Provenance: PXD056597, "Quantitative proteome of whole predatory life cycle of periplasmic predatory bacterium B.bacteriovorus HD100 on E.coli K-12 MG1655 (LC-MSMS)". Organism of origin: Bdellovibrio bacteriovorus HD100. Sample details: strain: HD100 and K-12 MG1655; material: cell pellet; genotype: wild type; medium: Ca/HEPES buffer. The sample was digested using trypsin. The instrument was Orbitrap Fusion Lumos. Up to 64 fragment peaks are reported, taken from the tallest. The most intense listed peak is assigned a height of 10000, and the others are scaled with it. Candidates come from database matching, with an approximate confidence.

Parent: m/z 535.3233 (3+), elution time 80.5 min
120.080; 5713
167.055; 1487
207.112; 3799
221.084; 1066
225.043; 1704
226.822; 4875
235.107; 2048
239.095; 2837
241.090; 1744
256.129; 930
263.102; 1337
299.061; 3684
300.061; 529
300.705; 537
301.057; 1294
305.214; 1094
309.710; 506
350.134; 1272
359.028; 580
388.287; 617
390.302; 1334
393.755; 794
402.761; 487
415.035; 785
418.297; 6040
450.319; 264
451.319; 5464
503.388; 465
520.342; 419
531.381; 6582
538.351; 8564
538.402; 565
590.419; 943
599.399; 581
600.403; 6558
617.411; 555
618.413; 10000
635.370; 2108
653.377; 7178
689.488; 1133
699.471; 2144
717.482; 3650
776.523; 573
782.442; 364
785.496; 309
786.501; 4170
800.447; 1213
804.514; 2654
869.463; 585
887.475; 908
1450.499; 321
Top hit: (tmtpro)-LLSVSFDSK(tmtpro) (confident, 99%)
Modifications: a TMTpro tag on the N-terminus and a TMTpro tag on K9; Elemental formula: C61[13C]14H124N12[15N]4O21; Theoretical neutral mass: 1602.9478 Da; Cleavages seen: 8 of 8; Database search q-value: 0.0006; From protein: SCO1/SenC family protein (Bd0285, Q6MR16)
Marked peaks: [(120.080, "F immonium"), (207.112, "int. SF-CO"), (235.107, "int. SF"), (263.102, "int. FD"), (305.214, "intact tag"), (350.134, "int. SFD"), (390.302, "a1"), (418.297, "b1"), (451.319, "y1"), (503.388, "a2"), (520.342, "y2-H2O"), (531.381, "b2"), (538.351, "y2"), (590.419, "a3"), (600.403, "b3-H2O"), (618.413, "b3"), (635.370, "y3-H2O"), (653.377, "y3"), (689.488, "a4"), (699.471, "b4-H2O"), (717.482, "b4"), (776.523, "a5"), (782.442, "y4-H2O"), (786.501, "b5-H2O"), (800.447, "y4"), (804.514, "b5"), (869.463, "y5-H2O"), (887.475, "y5")]